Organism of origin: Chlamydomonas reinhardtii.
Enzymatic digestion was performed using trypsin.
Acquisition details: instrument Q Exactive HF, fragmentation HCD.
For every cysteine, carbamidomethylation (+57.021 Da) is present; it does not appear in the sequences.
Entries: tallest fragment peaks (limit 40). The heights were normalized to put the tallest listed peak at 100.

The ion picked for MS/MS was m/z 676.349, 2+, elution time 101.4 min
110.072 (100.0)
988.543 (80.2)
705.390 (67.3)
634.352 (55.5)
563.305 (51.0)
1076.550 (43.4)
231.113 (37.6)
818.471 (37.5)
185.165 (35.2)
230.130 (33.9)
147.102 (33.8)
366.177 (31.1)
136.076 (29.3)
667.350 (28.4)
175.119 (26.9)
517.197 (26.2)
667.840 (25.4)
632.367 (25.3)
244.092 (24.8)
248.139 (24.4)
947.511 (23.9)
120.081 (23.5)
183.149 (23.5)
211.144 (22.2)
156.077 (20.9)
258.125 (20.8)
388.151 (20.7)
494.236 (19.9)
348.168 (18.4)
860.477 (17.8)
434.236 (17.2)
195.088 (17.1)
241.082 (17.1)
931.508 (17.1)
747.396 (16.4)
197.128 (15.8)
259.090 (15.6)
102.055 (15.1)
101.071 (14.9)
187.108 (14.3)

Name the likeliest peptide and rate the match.
QFEELASLATSR
Est. probability: 0.99

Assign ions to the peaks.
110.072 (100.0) ?
988.543 (80.2) ?
705.390 (67.3) y7
634.352 (55.5) y6
563.305 (51.0) ?
1076.550 (43.4) y10
231.113 (37.6) ?
818.471 (37.5) y8
185.165 (35.2) ?
230.130 (33.9) ?
147.102 (33.8) ?
366.177 (31.1) ?
136.076 (29.3) ?
667.350 (28.4) ?
175.119 (26.9) y1
517.197 (26.2) b4-NH3
667.840 (25.4) parent-NH3^2
632.367 (25.3) ?
244.092 (24.8) ?
248.139 (24.4) a2
947.511 (23.9) y9
120.081 (23.5) immonium F
183.149 (23.5) ?
211.144 (22.2) ?
156.077 (20.9) ?
258.125 (20.8) b2-H2O
388.151 (20.7) b3-NH3
494.236 (19.9) ?
348.168 (18.4) ?
860.477 (17.8) ?
434.236 (17.2) y4
195.088 (17.1) ?
241.082 (17.1) ?
931.508 (17.1) ?
747.396 (16.4) ?
197.128 (15.8) ?
259.090 (15.6) ?
102.055 (15.1) immonium E
101.071 (14.9) a1
187.108 (14.3) ?

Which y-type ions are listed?
y1, y4, y6, y7, y8, y9 and y10.

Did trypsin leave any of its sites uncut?
Missed cleavages: none.

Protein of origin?
Cilia- and flagella-associated protein 54 (CFAP54, A8J666), residues 458 to 469; the same sequence is also encoded elsewhere (other genes: 1).